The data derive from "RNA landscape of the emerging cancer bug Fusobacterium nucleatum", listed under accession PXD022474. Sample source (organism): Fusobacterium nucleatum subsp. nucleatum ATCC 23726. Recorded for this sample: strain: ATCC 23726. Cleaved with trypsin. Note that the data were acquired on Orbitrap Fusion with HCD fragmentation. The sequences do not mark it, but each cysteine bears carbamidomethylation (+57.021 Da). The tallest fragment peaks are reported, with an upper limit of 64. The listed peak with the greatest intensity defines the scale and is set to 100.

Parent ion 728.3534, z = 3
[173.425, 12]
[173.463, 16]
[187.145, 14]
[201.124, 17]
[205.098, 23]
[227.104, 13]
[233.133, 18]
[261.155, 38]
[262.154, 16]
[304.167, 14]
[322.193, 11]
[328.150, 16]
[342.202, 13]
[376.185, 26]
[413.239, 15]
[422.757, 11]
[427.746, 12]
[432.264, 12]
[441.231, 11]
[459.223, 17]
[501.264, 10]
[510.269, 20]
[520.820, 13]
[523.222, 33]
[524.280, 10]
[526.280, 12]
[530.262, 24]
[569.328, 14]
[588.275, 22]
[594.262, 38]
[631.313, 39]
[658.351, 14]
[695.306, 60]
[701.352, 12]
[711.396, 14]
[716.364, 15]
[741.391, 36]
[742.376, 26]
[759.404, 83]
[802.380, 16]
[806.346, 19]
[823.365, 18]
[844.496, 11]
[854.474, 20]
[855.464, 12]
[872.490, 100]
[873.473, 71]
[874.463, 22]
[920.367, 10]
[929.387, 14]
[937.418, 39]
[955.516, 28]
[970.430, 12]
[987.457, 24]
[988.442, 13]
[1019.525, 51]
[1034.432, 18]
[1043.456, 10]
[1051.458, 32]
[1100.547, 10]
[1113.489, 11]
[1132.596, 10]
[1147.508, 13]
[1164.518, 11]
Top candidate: FGVKPETIM(ox)INNQTAM(ox)DNK
Assignment confidence: 99%
PTMs: oxidation on M9 and oxidation on M16 | Molecular formula: C92H151N25O32S2 | Calculated mass: 2182.0398 Da | Precursor error: -0.7 ppm | Intensity explained: 66% | Bonds covered: 15 of 18 | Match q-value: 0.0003 | Source protein: Peptidase, M23 family (HMPREF0397_0565, D5RBI0) | Location: 108-126 | Taxon: Fusobacterium nucleatum | Neutral mass: 2182.038 Da | Residues the ladder does not order: F1-G2, P5-E6, N18-K19
Peak labels:
b2: 205.098
internal-PE: 227.104
y2: 261.155
b3: 304.167
internal-PET: 328.150
y3: 376.185
b8-18^2: 427.746
b4: 432.264
y4-64: 459.223
b9-18^2: 501.264
b9^2: 510.269
y4: 523.222
y5-64: 530.262
internal-PETIM(ox): 588.275
y5: 594.262
b6: 658.351
y6: 695.306
internal-PETIM(ox)I: 701.352
b7-18: 741.391
b7-17: 742.376
b7: 759.404
y7-17: 806.346
y7: 823.365
a8: 844.496
b8-18: 854.474
b8-17: 855.464
b8: 872.490
y8-17: 920.367
y8: 937.418
y9-64: 987.457
b9: 1019.525
y9-17: 1034.432
y9: 1051.458
b10: 1132.596
y10-17: 1147.508
y10: 1164.518